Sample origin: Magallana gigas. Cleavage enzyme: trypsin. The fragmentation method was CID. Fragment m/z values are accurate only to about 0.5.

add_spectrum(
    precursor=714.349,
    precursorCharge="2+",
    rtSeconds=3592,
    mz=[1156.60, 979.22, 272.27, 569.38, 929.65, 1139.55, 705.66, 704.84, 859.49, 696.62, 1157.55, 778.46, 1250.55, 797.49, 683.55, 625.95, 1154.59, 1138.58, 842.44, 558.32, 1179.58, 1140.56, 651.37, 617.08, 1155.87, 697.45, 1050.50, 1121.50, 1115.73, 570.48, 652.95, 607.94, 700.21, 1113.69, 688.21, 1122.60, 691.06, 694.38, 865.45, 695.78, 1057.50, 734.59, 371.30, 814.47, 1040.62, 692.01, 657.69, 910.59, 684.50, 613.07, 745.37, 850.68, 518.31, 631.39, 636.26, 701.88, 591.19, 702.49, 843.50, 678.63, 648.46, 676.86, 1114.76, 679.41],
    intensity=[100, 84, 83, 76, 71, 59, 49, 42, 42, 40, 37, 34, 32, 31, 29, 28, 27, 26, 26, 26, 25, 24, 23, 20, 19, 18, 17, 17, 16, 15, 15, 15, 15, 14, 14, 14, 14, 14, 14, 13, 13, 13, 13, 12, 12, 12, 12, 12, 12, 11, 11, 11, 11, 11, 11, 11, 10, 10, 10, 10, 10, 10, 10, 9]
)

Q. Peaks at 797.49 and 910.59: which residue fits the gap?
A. Here the gap is 113.10, a match for leucine or isoleucine (L/I) with its residue mass of 113.08.

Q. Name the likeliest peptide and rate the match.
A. IC[Carbamidomethyl]DELNNPTVPR (confidence 99%)

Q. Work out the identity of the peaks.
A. b10 (1156.60), y2 (272.27), y5 (569.38), b10-17 (1139.55), parent-18^2 (705.66), b7 (859.49), b10+i (1157.55), y7 (797.49), y6 (683.55), y10 (1154.59), b10-18 (1138.58), b7-17 (842.44), b10-17+i (1140.56), y5+i (570.48), b9 (1057.50), y3 (371.30), y8 (910.59), y6+i (684.50), b6 (745.37), b4 (518.31), b5 (631.39), b7-17+i (843.50)

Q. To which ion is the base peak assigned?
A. m/z 1156.60 represents b10, namely the first 10 residues (ICDELNNPTV), charge 1+.

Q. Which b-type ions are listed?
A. b4, b5, b6, b7, b9 and b10.

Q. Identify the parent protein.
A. Endonuclease/exonuclease/phosphatase family domain-containing protein 1 (A0A8W8JT54), residues 337 to 348; it is shared, with other genes numbering 1.